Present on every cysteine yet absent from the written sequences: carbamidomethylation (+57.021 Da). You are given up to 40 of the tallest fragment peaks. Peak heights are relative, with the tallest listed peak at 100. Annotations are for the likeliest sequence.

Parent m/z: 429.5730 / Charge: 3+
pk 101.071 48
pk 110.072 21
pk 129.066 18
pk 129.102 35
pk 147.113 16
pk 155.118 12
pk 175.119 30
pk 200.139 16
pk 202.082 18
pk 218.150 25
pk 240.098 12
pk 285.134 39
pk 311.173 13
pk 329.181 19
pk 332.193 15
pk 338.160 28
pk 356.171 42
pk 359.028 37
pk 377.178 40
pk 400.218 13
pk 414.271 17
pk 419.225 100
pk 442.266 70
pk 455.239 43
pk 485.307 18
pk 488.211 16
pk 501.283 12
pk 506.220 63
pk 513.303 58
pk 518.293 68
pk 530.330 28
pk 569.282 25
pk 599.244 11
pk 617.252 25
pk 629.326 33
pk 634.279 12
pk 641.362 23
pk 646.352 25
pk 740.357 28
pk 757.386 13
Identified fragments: 147.113 [y1] | 218.150 [y2] | 332.193 [y3] | 419.225 [y4] | 518.293 [y5] | 646.352 [y6] | 200.139 [b2] | 329.181 [b3] | 442.266 [b4] | 513.303 [b5] | 641.362 [b6] | 129.102 [y1-18] | 629.326 [y6-17] | 757.386 [y7-17] | 311.173 [b3-18] | 414.271 [a4] | 485.307 [a5] | 202.082 [int(SN)] | 101.071 [immonium Q]
Likeliest peptide: KAEIAQQVSNAK
Certainty: near certain
Alternative assignments: -
PTMs: none; Elemental formula: C54H95N17O19; Calculated mass: 1285.6990 Da; Bond coverage: 10 of 11
Probably co-isolated: HFAVNSQESDR [z=3] - 175.119 [y1] | 285.134 [b2] | 356.171 [b3] | 377.178 [y3] | 455.239 [b4] | 506.220 [y4] | 569.282 [b5] | 634.279 [y5]

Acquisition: Taxon: Segatella baroniae B14. Experimental condition: strain: B14; material: cells; medium: M2-B. Protease: trypsin. Setup: Q Exactive HF, HCD.